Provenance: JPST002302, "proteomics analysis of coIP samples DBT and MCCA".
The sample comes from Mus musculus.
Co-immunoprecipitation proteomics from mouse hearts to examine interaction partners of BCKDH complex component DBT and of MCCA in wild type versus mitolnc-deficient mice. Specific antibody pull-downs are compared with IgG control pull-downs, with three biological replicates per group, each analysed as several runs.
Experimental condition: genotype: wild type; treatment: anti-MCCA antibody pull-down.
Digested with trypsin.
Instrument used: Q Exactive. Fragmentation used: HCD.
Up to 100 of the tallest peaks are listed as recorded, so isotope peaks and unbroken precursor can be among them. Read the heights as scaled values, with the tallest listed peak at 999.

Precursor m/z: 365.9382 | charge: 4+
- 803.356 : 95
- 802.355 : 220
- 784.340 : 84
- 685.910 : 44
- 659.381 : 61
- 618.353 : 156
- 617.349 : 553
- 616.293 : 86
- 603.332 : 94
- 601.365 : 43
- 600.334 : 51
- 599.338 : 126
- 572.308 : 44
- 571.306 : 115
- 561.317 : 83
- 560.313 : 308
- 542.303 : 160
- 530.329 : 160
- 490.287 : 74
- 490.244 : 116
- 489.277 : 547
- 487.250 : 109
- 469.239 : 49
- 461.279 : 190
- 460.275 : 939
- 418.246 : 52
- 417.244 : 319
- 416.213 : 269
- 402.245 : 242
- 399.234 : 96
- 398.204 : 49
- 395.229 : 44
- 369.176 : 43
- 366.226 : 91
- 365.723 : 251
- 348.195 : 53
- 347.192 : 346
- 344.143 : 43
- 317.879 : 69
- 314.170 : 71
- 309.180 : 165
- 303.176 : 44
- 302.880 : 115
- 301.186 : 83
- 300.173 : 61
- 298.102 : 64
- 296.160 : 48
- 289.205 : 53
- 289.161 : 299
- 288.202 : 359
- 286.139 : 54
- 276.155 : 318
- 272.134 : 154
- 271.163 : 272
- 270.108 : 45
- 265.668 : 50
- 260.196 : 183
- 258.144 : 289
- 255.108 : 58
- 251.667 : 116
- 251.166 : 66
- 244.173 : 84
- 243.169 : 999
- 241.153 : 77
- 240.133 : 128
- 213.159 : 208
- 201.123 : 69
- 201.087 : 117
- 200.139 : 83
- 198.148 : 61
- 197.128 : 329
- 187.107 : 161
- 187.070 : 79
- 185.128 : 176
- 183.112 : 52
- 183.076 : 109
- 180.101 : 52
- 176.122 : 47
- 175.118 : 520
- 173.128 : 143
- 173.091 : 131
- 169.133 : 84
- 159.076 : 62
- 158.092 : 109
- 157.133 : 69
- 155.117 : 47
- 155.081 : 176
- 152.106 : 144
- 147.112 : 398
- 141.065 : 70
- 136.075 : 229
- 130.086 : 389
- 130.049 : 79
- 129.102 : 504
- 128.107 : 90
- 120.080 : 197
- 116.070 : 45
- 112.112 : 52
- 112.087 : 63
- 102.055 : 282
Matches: {"KATDAEADVASLNR": "99%"}
Modifications: none
Calculated monoisotopic mass: 1459.7267 Da
Precursor error: -2.0 ppm
Intensity explained: 28%
Stretches of unproven order: K1-A2, A7-D8
Identified fragments: 175.12 y(1), 289.16 y(2), 402.25 y(3), 489.28 y(4), 560.31 y(5), 659.38 y(6), 200.14 b(2), 301.19 b(3), 416.21 b(4), 487.25 b(5), 616.29 b(6), 802.36 b(8), 158.09 y(1)-NH3, 272.13 y(2)-NH3, 542.30 y(5)-H2O, 183.11 b(2)-NH3, 398.20 b(4)-H2O, 469.24 b(5)-H2O, 784.34 b(8)-H2O, 240.13 VAS-H2O internal, 258.14 VAS internal, 286.14 ADV internal, 102.06 immonium E, 112.09 immonium R-NH3, 176.12 y(1) iso1, 561.32 y(5) iso1, 803.36 b(8) iso1